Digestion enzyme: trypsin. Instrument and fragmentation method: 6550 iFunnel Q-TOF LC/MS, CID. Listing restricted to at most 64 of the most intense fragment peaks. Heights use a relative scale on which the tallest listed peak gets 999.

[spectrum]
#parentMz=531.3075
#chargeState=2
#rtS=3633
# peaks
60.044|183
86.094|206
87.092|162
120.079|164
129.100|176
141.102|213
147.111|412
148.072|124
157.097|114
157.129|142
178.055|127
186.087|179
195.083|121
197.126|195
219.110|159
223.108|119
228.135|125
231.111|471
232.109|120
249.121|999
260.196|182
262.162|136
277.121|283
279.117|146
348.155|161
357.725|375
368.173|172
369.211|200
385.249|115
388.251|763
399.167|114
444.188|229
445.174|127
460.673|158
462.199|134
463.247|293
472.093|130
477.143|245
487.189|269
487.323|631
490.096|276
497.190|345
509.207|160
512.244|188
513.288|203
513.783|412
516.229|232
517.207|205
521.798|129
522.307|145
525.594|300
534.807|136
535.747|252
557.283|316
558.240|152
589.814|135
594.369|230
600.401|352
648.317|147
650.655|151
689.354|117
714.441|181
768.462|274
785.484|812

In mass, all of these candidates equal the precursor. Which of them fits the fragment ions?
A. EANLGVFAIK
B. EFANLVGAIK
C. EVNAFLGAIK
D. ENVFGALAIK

Answer: B (EFANLVGAIK). The b and y ions that match come to 2 for A, 11 for B, 3 for C and 2 for D.

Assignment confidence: near certain
Identified fragments:
y1+: 147.111
y2+: 260.196
y4+: 388.251
y5+: 487.323
y6+: 600.401
y7+: 714.441
y7++: 357.725
y8+: 785.484
b2+: 277.121
b3+: 348.155
b4+: 462.199
y1-H2O+: 129.100
y8-NH3+: 768.462
b4-H2O+: 444.188
b4-NH3+: 445.174
b5-H2O+: 557.283
a2+: 249.121
precursor-H2O++: 522.307
int(VG): 157.097
int(AN): 186.087
int(FA): 219.110
int(NL): 228.135
immonium L/I: 86.094
immonium F: 120.079